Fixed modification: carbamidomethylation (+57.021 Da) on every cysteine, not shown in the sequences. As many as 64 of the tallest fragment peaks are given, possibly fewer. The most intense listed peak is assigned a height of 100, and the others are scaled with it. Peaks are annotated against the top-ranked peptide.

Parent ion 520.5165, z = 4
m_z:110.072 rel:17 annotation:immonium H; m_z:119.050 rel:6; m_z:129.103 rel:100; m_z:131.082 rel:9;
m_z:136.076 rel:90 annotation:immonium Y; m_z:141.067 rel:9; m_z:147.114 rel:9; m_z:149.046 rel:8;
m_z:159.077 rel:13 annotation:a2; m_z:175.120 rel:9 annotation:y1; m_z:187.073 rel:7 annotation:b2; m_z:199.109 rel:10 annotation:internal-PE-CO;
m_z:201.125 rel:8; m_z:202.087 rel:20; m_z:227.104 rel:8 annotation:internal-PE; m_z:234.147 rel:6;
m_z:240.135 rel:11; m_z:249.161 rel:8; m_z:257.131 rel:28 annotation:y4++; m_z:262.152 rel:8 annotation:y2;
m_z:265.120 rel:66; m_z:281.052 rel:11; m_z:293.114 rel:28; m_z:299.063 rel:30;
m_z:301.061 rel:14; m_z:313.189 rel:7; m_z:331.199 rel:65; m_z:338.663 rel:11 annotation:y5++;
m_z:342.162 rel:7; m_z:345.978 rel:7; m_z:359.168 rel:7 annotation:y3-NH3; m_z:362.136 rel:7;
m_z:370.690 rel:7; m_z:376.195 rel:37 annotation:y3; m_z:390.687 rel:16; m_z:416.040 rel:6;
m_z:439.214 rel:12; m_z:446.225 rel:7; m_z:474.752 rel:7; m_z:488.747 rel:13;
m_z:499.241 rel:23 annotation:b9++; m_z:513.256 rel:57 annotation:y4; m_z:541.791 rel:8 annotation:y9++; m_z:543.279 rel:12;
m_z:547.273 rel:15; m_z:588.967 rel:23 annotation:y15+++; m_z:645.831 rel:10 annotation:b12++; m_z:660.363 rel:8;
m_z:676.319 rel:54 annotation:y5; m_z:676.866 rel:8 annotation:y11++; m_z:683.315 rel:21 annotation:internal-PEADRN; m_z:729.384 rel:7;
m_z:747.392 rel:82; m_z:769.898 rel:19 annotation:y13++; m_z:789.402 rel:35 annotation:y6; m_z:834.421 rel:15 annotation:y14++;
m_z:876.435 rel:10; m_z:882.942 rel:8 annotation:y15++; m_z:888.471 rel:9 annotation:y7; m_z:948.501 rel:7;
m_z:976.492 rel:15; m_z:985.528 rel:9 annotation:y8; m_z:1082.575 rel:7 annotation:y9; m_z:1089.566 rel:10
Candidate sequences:
* GEKPEADRNPPVLYHNSR | near certain
PTMs: none
Chemical formula: C89H139N29O29
Theoretical neutral mass: 2078.0293 Da
Precursor mass error: +3.6 ppm
Explained intensity: 45%
Protein's organism: Homo sapiens
Measured neutral mass: 2078.037 Da
Residues whose order the peaks leave open: G1-E2, A6-D7, R8-N9

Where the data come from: Taxon: Homo sapiens. Peptide fragmentation: HCD.